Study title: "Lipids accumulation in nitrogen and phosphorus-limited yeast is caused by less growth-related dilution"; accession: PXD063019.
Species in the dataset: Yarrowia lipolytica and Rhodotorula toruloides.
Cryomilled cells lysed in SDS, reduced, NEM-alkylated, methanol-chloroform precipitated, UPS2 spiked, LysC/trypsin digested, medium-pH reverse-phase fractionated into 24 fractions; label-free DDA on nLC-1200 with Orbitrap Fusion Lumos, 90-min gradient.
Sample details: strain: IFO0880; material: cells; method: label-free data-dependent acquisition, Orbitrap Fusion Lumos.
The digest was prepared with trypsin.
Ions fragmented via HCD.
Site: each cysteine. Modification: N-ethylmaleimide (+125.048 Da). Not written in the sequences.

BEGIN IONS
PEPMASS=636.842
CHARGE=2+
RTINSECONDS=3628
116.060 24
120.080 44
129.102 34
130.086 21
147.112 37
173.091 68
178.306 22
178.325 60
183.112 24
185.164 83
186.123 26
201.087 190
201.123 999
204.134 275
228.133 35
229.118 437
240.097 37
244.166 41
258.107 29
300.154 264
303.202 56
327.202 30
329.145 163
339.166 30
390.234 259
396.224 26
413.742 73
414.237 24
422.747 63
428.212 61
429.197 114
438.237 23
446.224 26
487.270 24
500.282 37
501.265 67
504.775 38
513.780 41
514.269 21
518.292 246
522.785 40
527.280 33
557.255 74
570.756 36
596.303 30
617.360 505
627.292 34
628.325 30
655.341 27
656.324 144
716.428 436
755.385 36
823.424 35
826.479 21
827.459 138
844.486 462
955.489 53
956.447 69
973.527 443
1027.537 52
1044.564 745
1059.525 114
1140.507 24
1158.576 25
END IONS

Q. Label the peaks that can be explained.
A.
y1-H2O 129.10
y1-NH3 130.09
y1 147.11
int AE-CO 173.09
y2-H2O 186.12
int AE 201.09
a2 201.12
y2 204.13
int QV 228.13
b2 229.12
int EQ-H2O 240.10
int EQ 258.11
b3 300.15
y3 303.20
int QVV 327.20
int AEQ 329.15
y4 390.23
y8-H2O++ 413.74
y8-NH3++ 414.24
y8++ 422.75
int AEQV 428.21
b4 429.20
y9++ 487.27
y5-H2O 500.28
y5-NH3 501.27
y10-H2O++ 513.78
y10-NH3++ 514.27
y5 518.29
y10++ 522.79
b5 557.26
y6 617.36
parent-NH3++ 628.33
b6 656.32
y7 716.43
b7 755.39
y8-H2O 826.48
y8-NH3 827.46
y8 844.49
y9 973.53
y10-NH3 1027.54
y10 1044.56

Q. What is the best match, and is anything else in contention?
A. DIAEQVVQSVGK
ID confidence: 0.99

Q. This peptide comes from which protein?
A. P-loop containing nucleoside triphosphate hydrolase protein (AAT19DRAFT_12209, A0A2T0AFJ9, Rhodotorula toruloides), residues 407 to 418; the same sequence is also encoded elsewhere (other genes: 3).

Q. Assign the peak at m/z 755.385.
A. The ion b7 gives the peak at m/z 755.385; it corresponds to the first 7 residues (DIAEQVV), charge 1+.

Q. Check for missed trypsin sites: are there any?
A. No missed sites.

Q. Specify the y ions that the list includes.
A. y1, y2, y3, y4, y5, y6, y7, y8, y9 and y10.